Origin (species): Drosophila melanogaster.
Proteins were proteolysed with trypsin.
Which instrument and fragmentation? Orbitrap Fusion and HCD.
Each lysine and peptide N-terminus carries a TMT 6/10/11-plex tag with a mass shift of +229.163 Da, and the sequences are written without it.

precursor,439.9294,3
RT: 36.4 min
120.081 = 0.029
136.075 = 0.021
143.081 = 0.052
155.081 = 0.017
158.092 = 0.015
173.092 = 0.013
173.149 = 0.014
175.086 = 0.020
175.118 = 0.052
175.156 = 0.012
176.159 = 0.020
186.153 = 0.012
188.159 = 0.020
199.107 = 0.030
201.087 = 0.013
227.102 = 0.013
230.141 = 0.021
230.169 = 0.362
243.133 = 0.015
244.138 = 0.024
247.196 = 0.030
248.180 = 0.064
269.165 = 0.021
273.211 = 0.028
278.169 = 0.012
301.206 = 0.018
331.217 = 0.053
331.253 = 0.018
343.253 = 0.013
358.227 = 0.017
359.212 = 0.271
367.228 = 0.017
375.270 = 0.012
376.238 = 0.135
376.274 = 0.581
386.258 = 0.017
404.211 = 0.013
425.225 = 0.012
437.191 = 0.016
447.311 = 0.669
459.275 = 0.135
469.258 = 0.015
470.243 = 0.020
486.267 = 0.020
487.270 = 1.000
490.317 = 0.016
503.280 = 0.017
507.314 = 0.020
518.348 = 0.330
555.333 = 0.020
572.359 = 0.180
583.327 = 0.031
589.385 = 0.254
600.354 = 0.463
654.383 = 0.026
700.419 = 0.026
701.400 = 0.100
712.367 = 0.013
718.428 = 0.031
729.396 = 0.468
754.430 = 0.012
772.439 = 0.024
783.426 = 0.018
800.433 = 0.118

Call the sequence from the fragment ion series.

The neutral mass calculated from the precursor m/z 439.9294 and charge 3+ is 1316.766 Da.

y series read C-terminus first; origin at water plus a proton (19.018):
y1 376.274: +357.256 = K(+229.16)
y2 447.311: +71.037 = A
y3 518.348: +71.037 = A
y4 589.385: +71.037 = A
y5 718.428: +129.043 = E
Last y -> MH+ (whole peptide): 599.35 = an open gap

Here is the b series, read from the N-terminus and starting from a proton (1.007):
b1 359.212: +358.205 = E with the terminal +229.16
b2 487.270: +128.058 = Q
b3 600.354: +113.084 = L/I
b4 729.396: +129.042 = E
b5 800.433: +71.037 = A
(MH+ - H2O) less the final b ion: 499.33 = an open gap

Match: EQLEAAAK, calculated mass 1316.771 Da. Caveat: nothing in these steps tells L from I.

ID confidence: secure, 99%
What each peak is: 143.081 is internal AA, 173.092 is internal EA-CO, 201.087 is internal EA, 230.169 is intact tag, 243.133 is internal LE, 331.217 is a1, 359.212 is b1, 376.274 is y1, 447.311 is y2, 459.275 is a2, 469.258 is b2-H2O, 470.243 is b2-NH3, 487.270 is b2, 518.348 is y3, 572.359 is a3, 583.327 is b3-NH3, 589.385 is y4, 600.354 is b3, 700.419 is y5-H2O, 701.400 is y5-NH3, 712.367 is b4-NH3, 718.428 is y5, 729.396 is b4, 772.439 is a5, 800.433 is b5